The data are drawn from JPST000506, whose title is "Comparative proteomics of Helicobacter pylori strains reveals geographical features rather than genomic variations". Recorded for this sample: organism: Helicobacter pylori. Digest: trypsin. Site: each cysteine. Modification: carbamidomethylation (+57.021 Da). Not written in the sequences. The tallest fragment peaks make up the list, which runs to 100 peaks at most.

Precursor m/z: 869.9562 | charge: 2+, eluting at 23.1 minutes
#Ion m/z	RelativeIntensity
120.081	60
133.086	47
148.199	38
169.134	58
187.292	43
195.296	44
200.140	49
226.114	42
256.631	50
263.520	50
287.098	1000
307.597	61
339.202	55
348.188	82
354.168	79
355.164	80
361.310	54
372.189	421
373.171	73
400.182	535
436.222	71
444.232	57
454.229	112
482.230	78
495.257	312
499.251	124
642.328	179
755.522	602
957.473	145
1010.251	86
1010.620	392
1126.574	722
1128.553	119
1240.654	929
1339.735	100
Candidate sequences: {"DGNLVIGLSNIFFSDK": "90%"}
Formula: C79H123N19O25
Monoisotopic mass: 1737.8938 Da
Precursor error: +2.4 ppm
Explained intensity: 53%
From protein: Protein disulfide-isomerase DsbK (dsbK, A0ABD6HUP4)
Location: 82-97
Protein's organism: Helicobacter pylori
Stretches of unproven order: D1-N3, I6-L8, S9-K16
Peak labels:
- 287.098: b3
- 1240.654: y11
- 400.182: b4
- 372.189: a4
- 495.257: IFFS internal
- 957.473: y8
- 499.251: b5
- 1339.735: y12
- 482.230: b5-NH3
- 120.081: imm. F